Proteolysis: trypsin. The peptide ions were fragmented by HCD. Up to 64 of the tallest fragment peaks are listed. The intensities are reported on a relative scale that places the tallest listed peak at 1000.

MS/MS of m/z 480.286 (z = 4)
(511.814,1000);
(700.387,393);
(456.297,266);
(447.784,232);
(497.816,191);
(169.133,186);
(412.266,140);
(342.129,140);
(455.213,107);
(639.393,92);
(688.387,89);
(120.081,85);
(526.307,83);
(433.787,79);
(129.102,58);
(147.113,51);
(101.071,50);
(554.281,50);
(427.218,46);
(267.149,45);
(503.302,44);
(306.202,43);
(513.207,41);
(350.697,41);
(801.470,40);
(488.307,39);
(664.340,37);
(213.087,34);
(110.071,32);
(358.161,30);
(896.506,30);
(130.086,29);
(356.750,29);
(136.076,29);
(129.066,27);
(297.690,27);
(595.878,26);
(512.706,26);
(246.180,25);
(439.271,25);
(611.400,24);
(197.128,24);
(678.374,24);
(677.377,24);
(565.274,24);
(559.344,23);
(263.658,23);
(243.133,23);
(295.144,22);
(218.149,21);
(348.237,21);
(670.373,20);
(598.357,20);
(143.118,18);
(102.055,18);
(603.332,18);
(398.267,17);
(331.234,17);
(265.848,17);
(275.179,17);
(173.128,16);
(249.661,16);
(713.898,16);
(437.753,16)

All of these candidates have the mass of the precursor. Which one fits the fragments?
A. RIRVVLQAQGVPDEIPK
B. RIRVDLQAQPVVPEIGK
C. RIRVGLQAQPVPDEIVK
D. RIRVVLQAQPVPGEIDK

It is C, RIRVGLQAQPVPDEIVK. Matched b and y ions: 1 for A, 2 for B, 13 for C and 1 for D.

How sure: 99%
Fragment matches: 101.071 [Q immonium]; 102.055 [E immonium]; 129.102 [y1-H2O]; 130.086 [y1-NH3]; 147.113 [y1]; 169.133 [int. PV-CO]; 197.128 [int. PV]; 213.087 [int. PD]; 243.133 [int. EI]; 246.180 [y2]; 275.179 [b7+++]; 342.129 [int. PDE]; 348.237 [b6++]; 350.697 [y6++]; 358.161 [int. DEI]; 412.266 [b7++]; 439.271 [b12+++]; 447.784 [b8++]; 455.213 [int. PDEI]; 488.307 [y4]; 503.302 [b9-NH3++]; 511.814 [b9++]; 554.281 [int. PDEIV]; 603.332 [y5]; 688.387 [y13-H2O++]; 700.387 [y6]; 896.506 [y8]